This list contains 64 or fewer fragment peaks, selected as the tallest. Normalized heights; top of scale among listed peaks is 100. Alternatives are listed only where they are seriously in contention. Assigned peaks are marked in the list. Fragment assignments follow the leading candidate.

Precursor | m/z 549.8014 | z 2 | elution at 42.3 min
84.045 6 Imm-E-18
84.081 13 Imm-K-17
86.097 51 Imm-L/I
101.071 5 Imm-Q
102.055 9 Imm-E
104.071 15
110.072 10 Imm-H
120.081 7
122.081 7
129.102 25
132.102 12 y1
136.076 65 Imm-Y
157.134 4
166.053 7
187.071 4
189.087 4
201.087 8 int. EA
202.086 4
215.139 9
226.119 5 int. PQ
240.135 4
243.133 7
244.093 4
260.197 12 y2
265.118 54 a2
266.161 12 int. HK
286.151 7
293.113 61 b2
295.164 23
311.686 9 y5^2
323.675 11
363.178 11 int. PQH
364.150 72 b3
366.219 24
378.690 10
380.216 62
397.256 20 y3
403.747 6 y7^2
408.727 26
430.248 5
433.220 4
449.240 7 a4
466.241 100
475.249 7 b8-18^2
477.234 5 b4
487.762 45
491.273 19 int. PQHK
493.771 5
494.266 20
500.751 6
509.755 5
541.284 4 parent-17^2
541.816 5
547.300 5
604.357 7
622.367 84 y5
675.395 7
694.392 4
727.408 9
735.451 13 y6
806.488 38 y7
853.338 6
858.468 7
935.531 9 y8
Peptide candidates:
1) YEALPQHKL - 99%
Mods: none | Elemental formula: C51H79N13O14 | Theoretical neutral mass: 1097.5869 Da | Precursor mass error: +1.2 ppm | From protein: DNA (cytosine-5)-methyltransferase 1 (DNMT1, P26358) | Protein positions: 399-407 | Protein's organism: Homo sapiens | Neutral mass: 1097.588 Da

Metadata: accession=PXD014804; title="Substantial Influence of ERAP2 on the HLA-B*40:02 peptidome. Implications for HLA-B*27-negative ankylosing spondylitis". The sample was taken from Homo sapiens. The sample: strain: HMy2.C1R transfected with HLA-B*40:02; material: B lymphoblastoid cells; extract: HLA class I-bound peptides (W6/32 immunoaffinity, acid elution). Was there a digestion step? No, the peptides were measured without protease treatment. The mass spectrometer used was Q Exactive, with HCD as the fragmentation method.